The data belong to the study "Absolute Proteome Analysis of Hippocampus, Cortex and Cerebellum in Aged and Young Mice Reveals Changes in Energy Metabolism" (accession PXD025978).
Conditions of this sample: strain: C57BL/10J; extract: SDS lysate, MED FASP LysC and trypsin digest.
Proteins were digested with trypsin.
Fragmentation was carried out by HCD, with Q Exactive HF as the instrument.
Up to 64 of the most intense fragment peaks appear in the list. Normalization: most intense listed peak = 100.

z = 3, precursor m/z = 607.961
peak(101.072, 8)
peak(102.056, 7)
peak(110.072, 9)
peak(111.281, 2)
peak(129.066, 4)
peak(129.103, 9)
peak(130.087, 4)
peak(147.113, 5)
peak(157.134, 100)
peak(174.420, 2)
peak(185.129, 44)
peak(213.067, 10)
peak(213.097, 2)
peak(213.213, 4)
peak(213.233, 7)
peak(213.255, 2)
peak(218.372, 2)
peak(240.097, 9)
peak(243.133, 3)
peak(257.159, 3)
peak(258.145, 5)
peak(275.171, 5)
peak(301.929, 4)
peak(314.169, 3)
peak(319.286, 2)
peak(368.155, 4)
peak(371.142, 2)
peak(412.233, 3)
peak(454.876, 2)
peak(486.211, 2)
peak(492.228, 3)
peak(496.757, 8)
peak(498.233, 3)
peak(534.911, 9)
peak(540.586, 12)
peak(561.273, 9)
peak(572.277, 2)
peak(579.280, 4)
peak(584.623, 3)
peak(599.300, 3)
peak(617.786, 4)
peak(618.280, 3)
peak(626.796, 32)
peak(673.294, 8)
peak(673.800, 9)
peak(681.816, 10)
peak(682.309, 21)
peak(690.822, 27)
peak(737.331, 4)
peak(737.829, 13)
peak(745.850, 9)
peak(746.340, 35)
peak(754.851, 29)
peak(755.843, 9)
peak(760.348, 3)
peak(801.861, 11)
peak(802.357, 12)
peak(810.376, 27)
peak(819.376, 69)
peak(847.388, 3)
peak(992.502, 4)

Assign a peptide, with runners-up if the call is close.
ALEQQMESHREAHQK
Certainty: 99%

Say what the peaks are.
| m/z | ion |
|---|---|
| 147.113 | y1 |
| 275.171 | y2 |
| 412.233 | y3 |
| 992.502 | y8 |
| 496.757 | y8^2 |
| 561.273 | y9^2 |
| 626.796 | y10^2 |
| 690.822 | y11^2 |
| 754.851 | y12^2 |
| 819.376 | y13^2 |
| 185.129 | b2 |
| 314.169 | b3 |
| 129.103 | y1-18 |
| 130.087 | y1-17 |
| 257.159 | y2-18 |
| 258.145 | y2-17 |
| 617.786 | y10-18^2 |
| 618.280 | y10-17^2 |
| 681.816 | y11-18^2 |
| 682.309 | y11-17^2 |
| 745.850 | y12-18^2 |
| 746.340 | y12-17^2 |
| 810.376 | y13-18^2 |
| 157.134 | a2 |
| 243.133 | internal LE |
| 101.072 | Imm-Q |
| 102.056 | Imm-E |
| 110.072 | Imm-H |

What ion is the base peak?
Peak m/z 157.134 -> a2: the first 2 residues (AL), charge 1+, minus CO.

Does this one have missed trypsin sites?
Count: 1. Location: after R10.

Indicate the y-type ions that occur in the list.
y1, y2, y3, y8, y9, y10, y11, y12 and y13.